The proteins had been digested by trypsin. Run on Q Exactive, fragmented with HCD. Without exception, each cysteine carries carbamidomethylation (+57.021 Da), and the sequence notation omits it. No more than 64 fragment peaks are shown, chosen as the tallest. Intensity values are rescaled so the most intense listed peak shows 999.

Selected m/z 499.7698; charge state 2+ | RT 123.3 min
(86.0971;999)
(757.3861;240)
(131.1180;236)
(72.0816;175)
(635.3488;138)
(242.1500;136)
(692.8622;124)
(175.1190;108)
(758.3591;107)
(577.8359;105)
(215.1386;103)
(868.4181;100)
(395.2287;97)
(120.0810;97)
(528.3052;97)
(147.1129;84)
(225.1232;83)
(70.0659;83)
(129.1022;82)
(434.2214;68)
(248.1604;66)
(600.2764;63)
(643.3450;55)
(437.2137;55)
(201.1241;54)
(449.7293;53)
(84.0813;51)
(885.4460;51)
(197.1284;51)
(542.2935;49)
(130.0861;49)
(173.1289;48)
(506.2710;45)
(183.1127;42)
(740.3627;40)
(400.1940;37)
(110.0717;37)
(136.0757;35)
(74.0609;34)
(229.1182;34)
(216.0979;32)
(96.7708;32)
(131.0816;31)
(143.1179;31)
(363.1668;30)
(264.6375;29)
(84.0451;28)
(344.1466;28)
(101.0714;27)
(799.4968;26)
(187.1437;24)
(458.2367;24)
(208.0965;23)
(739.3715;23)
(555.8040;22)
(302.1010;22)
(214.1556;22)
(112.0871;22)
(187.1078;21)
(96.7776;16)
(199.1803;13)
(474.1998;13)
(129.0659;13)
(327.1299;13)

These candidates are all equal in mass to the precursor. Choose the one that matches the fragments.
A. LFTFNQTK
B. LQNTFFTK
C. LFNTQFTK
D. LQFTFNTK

Answer: B (LQNTFFTK). b and y ions with a match: 3 for A, 8 for B, 4 for C and 5 for D.

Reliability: 99%
Interpreted peaks:
147.1129 → y1
248.1604 → y2
395.2287 → y3
542.2935 → y4
643.3450 → y5
757.3861 → y6
885.4460 → y7
242.1500 → b2
129.1022 → y1-H2O
130.0861 → y1-NH3
739.3715 → y6-H2O
740.3627 → y6-NH3
868.4181 → y7-NH3
434.2214 → y7-H2O 2+
225.1232 → b2-NH3
214.1556 → a2
216.0979 → NT internal
363.1668 → NTF internal
74.0609 → Imm-T
84.0451 → Imm-Q-NH3
84.0813 → Imm-K-NH3
86.0971 → Imm-L/I
101.0714 → Imm-Q
120.0810 → Imm-F